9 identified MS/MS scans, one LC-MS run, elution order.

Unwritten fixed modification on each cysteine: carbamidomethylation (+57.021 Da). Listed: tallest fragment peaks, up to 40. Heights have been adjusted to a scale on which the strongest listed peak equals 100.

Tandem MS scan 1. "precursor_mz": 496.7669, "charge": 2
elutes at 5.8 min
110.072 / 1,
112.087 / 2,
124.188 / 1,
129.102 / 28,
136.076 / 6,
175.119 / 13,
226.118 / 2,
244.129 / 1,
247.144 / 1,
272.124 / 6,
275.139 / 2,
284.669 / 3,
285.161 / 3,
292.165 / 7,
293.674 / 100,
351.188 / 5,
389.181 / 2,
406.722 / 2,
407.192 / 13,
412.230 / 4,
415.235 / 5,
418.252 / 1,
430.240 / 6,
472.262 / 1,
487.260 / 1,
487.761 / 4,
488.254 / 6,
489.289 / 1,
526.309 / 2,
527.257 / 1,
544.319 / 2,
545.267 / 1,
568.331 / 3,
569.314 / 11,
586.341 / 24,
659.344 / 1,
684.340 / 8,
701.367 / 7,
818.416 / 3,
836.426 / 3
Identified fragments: 293.67 [y5²⁺], 586.34 [y5], 407.19 [b3], 175.12 [y1], 569.31 [y5-NH3], 684.34 [y6-NH3], 292.17 [b2], 701.37 [y6], 488.25 [p-NH3²⁺], 136.08 [Imm-Y], 415.24 [y7²⁺], 351.19 [y6²⁺], 487.76 [p-H2O²⁺], 412.23 [PASR internal], 285.16 [y5-NH3²⁺], 818.42 [b7], 284.67 [y5-H2O²⁺], 568.33 [y5-H2O], 112.09 [Imm-R-NH3], 406.72 [y7-NH3²⁺], 275.14 [b2-NH3], 389.18 [b3-H2O], 489.29 [y4], 244.13 [KD internal], 418.25 [y3], 472.26 [y4-NH3]
Candidate sequences: {"YKDPASRR": "99%"}

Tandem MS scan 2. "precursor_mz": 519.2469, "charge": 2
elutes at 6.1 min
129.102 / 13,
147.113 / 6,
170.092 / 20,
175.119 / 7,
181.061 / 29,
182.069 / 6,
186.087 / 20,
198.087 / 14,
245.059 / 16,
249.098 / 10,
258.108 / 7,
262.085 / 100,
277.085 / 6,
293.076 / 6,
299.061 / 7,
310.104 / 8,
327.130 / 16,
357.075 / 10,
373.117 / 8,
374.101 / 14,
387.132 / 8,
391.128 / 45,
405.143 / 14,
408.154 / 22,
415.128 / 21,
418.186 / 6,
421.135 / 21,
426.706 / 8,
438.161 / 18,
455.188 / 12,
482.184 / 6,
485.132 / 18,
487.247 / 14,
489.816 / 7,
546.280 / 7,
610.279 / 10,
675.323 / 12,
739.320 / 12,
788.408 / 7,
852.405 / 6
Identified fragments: 186.09 [b2], 487.25 [p-CH4SO²⁺], 739.32 [y5], 675.32 [y5-CH4SO], 610.28 [y4], 426.71 [y6²⁺], 788.41 [y6-CH4SO], 546.28 [y4-CH4SO], 175.12 [y1], 852.41 [y6], 482.18 [y3], 418.19 [y3-CH4SO]
Candidate sequences: {"ANLEKM[Oxidation]CR": "90%"}

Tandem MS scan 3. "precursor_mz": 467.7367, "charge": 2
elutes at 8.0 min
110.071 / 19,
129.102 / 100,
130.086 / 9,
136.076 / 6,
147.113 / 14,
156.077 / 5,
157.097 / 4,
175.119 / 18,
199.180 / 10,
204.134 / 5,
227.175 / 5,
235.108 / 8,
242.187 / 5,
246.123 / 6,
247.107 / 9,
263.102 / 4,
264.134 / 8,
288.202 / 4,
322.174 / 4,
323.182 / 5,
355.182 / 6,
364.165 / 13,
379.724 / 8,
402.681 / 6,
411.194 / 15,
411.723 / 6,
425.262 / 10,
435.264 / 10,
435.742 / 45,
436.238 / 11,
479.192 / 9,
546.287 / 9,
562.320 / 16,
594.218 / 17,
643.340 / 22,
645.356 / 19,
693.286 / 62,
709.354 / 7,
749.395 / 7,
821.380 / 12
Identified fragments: 129.10 [y1-H2O], 693.29 [y6], 594.22 [y5], 411.19 [y7²⁺], 147.11 [y1], 364.17 [y3], 821.38 [y7], 479.19 [y4], 130.09 [y1-NH3], 402.68 [y7-NH3²⁺], 242.19 [b2], 204.13 [y2]
Candidate sequences: {"IKVDDCGK": "99%"}

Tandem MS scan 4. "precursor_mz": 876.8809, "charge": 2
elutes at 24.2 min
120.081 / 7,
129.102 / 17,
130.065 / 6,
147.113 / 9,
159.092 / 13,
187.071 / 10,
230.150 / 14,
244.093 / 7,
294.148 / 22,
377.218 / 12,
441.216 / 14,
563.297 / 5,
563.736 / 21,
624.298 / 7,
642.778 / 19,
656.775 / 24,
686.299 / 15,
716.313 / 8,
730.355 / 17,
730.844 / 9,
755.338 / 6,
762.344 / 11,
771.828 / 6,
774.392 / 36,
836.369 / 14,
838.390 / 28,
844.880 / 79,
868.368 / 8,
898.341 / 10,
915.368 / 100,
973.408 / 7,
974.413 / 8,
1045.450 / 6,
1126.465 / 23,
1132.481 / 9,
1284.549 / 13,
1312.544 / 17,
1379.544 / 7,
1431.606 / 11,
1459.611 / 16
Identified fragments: 915.37 [b8], 844.88 [p-CH4SO²⁺], 774.39 [y6-CH4SO], 838.39 [y6], 656.78 [b11²⁺], 1126.47 [b10], 294.15 [y2], 563.74 [b10²⁺], 129.10 [y1-H2O], 1312.54 [b11], 1459.61 [b12], 230.15 [y2-CH4SO], 441.22 [y3], 1284.55 [a11], 159.09 [Imm-W], 377.22 [y3-CH4SO], 762.34 [y12²⁺], 898.34 [b8-NH3], 147.11 [y1], 868.37 [p-NH3²⁺], 120.08 [Imm-F], 563.30 [y4-CH4SO]
Candidate sequences: {"NDGHYRGDPNWFM[Oxidation]K": "90%"}
Another precursor seems to contribute: ADGESCSASMMYQEGK, charge 2, m/z 875.84; its peaks: 187.07 [b2], 244.09 [b3], 624.30 [y5], 755.34 [y6], 973.41 [y8]

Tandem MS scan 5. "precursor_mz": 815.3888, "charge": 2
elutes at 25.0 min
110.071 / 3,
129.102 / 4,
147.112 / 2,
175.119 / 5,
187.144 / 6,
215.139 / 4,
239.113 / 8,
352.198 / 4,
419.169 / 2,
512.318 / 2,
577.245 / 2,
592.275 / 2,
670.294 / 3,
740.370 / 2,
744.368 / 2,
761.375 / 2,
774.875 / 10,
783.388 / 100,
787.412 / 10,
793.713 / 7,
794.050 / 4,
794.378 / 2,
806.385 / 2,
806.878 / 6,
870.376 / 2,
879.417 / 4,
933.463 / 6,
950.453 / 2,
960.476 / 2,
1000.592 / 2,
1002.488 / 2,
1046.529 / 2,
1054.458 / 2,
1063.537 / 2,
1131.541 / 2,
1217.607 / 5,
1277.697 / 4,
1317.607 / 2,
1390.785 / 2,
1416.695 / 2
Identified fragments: 783.39 [p-CH4SO²⁺], 806.88 [p-NH3²⁺], 175.12 [y1], 670.29 [y5], 960.48 [b8], 806.39 [p-H2O²⁺], 1054.46 [y9-CH4SO], 870.38 [y7], 419.17 [y3-NH3], 512.32 [b4]
Candidate sequences: {"RLIEM[Oxidation]TAEYACTR": "90%"}

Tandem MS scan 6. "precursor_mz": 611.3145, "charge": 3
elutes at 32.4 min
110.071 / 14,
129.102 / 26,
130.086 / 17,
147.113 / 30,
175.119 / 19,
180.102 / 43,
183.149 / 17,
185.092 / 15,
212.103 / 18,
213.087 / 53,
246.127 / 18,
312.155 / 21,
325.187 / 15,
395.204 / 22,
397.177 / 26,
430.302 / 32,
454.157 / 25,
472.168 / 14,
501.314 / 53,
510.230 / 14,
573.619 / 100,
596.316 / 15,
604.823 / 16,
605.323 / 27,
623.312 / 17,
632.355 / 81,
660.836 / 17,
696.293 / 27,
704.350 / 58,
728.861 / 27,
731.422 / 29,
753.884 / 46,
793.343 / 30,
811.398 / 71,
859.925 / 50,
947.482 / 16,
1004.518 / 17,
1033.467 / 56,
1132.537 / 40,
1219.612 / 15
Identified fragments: 573.62 [y16³⁺], 811.40 [y15²⁺], 704.35 [y13²⁺], 859.93 [y16²⁺], 753.88 [y14²⁺], 430.30 [y4], 147.11 [y1], 129.10 [y1-H2O], 312.16 [PDV internal], 130.09 [y1-NH3], 183.15 [a2], 660.84 [y12²⁺], 1219.61 [y11]
Candidate sequences: {"LPDVSTSSEDKQDLGIK": "99%"}

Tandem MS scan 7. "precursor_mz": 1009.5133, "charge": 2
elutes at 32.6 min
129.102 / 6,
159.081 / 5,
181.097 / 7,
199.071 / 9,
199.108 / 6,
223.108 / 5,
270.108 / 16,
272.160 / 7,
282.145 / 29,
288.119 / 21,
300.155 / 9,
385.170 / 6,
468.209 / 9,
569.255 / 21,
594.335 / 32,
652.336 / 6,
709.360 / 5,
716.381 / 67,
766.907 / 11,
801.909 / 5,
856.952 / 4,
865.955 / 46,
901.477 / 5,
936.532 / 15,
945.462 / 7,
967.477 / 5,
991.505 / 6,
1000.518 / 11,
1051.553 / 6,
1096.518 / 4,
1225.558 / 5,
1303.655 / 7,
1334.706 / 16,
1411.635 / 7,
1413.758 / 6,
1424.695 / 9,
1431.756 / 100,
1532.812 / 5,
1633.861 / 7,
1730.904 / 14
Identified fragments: 1431.76 [y13], 716.38 [y13²⁺], 865.96 [y16²⁺], 594.34 [y5], 282.15 [PPS internal], 569.26 [b6-H2O], 288.12 [b3], 1334.71 [y12], 270.11 [b3-H2O], 936.53 [y8], 1730.90 [y16], 1000.52 [p-H2O²⁺], 766.91 [y14²⁺], 199.07 [b2-H2O], 468.21 [b5-H2O], 1424.70 [b14], 300.16 [PTT internal], 181.10 [PT-H2O internal], 1633.86 [y15], 1051.55 [y9], 129.10 [y1-H2O], 199.11 [PT internal], 385.17 [b4], 1413.76 [y13-H2O], 709.36 [y6], 1532.81 [y14], 967.48 [b10], 901.48 [y17²⁺], 856.95 [y16-H2O²⁺]
Candidate sequences: {"[Acetyl]-SSAPTTPPSVDKVDGFSRK": "99%"}

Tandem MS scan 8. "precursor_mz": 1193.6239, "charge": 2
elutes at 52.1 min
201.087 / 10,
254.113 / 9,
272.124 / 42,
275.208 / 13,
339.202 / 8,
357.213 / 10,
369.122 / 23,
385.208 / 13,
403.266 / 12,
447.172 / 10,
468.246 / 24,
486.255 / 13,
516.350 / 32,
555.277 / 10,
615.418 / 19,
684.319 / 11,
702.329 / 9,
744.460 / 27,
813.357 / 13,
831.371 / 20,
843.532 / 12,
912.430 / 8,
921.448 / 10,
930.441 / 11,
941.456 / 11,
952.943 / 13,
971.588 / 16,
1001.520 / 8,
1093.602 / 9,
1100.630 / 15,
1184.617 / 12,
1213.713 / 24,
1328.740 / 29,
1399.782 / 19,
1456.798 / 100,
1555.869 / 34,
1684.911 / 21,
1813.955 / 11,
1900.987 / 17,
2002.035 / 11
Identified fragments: 1456.80 [y13], 272.12 [b3], 1555.87 [y14], 516.35 [y4], 1328.74 [y11], 744.46 [y6], 1213.71 [y10], 468.25 [b5-H2O], 1684.91 [y15], 831.37 [b8], 1399.78 [y12], 615.42 [y5], 1900.99 [y17], 971.59 [y8], 1100.63 [y9], 275.21 [y2], 385.21 [b4], 813.36 [b8-H2O], 486.26 [b5], 403.27 [y3], 843.53 [y7], 1184.62 [p-H2O²⁺], 2002.04 [y18], 684.32 [b7-H2O], 930.44 [b9], 1813.96 [y16], 201.09 [b2], 357.21 [a4], 555.28 [b6-H2O], 447.17 [TSEE internal], 702.33 [b7], 254.11 [b3-H2O], 912.43 [b9-H2O], 1001.52 [y18²⁺]
Candidate sequences: {"EAALTSEEVGADLEQVEVLQKK": "99%"}

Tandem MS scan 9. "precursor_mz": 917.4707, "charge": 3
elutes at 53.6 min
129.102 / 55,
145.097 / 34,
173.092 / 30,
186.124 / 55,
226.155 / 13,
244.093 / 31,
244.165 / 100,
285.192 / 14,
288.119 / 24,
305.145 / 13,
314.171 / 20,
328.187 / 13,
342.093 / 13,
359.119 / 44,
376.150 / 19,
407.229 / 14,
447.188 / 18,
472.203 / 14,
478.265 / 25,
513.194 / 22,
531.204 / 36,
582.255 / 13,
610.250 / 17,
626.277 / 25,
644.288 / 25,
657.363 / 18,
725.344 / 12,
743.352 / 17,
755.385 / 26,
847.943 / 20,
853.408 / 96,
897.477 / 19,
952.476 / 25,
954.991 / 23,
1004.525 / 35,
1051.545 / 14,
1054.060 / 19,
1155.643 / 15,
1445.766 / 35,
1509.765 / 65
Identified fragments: 244.17 [y2], 853.41 [y7], 1509.77 [y13], 186.12 [GK internal], 129.10 [y1-H2O], 359.12 [DQD internal], 531.20 [b5], 1004.53 [y18²⁺], 1445.77 [y13-CH4SO], 145.10 [a2], 244.09 [DQ internal], 173.09 [b2], 755.39 [y13²⁺], 626.28 [b6-H2O], 952.48 [y8], 478.27 [y4], 644.29 [b6], 288.12 [b3], 954.99 [y17²⁺], 513.19 [b5-H2O], 314.17 [VVD internal], 847.94 [y15²⁺], 897.48 [y16²⁺], 1054.06 [y19²⁺], 376.15 [PYD internal], 657.36 [PLTM[Oxidation]VV internal], 447.19 [PYDA internal], 610.25 [PYDAY internal], 743.35 [b7], 1051.55 [y9], 407.23 [y3], 472.20 [DQDL internal], 285.19 [VGK internal], 226.16 [y2-H2O], 328.19 [DLV internal], 725.34 [b7-H2O]
Candidate sequences: {"TADQDLVVDVGKPLTM[Oxidation]VVPYDAYPK": "99%"}

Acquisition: Organism of origin: Homo sapiens. Experimental condition: material: right atrium biopsy; clinical group: mitral valve regurgitation; fraction: 10. Proteolysis was carried out with trypsin. Run on Q Exactive, fragmented with HCD.